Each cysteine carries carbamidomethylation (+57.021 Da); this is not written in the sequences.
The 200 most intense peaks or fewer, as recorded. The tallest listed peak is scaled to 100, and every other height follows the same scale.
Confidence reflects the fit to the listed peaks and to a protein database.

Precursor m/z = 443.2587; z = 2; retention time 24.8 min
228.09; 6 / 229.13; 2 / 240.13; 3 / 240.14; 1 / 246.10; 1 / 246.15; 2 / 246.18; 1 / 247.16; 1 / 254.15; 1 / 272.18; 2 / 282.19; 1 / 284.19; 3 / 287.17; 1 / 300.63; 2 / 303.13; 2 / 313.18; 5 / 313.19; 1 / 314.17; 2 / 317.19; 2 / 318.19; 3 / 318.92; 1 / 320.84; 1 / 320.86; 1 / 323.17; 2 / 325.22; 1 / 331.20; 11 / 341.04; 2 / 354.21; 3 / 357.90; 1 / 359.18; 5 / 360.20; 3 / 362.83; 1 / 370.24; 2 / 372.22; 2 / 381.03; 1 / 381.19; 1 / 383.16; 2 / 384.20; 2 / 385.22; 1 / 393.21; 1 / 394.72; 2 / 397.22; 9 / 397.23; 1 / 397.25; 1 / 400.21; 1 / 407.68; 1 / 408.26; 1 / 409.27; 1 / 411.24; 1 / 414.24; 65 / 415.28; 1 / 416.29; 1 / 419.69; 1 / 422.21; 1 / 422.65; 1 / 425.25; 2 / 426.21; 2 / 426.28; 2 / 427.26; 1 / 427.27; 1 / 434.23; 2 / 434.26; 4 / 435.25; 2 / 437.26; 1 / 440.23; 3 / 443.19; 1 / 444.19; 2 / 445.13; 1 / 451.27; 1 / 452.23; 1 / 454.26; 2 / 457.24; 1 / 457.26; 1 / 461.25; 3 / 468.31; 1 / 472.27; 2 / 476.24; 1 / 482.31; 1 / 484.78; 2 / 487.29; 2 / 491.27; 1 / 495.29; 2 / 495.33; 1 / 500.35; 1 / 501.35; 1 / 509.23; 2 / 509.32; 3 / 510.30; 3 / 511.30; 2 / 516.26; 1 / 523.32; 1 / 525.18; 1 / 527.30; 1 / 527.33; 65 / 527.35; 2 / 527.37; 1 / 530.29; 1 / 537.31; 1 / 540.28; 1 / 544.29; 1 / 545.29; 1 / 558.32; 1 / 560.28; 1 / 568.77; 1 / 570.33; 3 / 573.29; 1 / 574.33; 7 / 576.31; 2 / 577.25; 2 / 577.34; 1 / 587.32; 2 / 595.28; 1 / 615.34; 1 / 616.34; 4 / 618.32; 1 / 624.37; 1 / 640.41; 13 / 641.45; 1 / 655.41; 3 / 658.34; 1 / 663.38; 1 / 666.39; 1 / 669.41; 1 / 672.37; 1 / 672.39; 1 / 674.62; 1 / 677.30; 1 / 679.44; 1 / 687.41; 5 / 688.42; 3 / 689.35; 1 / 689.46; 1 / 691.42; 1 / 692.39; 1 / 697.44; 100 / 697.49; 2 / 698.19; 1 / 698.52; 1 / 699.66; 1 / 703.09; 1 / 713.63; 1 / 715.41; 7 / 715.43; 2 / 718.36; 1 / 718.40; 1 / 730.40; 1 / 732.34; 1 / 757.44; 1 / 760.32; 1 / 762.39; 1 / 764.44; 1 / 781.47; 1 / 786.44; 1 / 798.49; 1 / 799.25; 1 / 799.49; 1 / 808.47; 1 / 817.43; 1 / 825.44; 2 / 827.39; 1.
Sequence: STGILPAAR, probability 99%
Modifications: none
Calculated mass: 884.5080 Da
Precursor mass error: -5.8 ppm
Intensity explained: 59%
Bond coverage: 6 of 8
Source protein: 3-mercaptopyruvate sulfurtransferase (CCNA_01492, A0A0H3C879)
Stretches of unproven order: S1-T2, A8-R9
Peaks accounted for:
* 228.09 = b(3)-H2O
* 229.13 = y(2)-NH3
* 240.13 = int. PAA
* 246.15 = y(2)
* 284.19 = int. GIL
* 317.19 = y(3)
* 331.20 = a(4)
* 359.18 = b(4)
* 397.22 = y(4)-NH3
* 414.24 = y(4)
* 434.26 = precursor-H2O^2+
* 454.26 = b(5)-H2O
* 472.27 = b(5)
* 510.30 = y(5)-NH3
* 511.30 = y(5)-NH3 isotope
* 527.33 = y(5)
* 640.41 = y(6)
* 697.44 = y(7)

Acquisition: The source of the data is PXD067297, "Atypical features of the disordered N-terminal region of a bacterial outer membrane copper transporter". organism=Caulobacter vibrioides NA1000. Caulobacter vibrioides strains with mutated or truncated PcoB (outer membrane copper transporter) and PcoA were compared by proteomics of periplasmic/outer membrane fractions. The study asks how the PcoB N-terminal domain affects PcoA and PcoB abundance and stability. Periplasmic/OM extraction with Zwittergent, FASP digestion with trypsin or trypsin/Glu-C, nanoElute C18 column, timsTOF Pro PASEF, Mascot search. The sample: strain: NA1000; medium: PYE. Protein digestion was performed with trypsin. The data come from timsTOF Pro.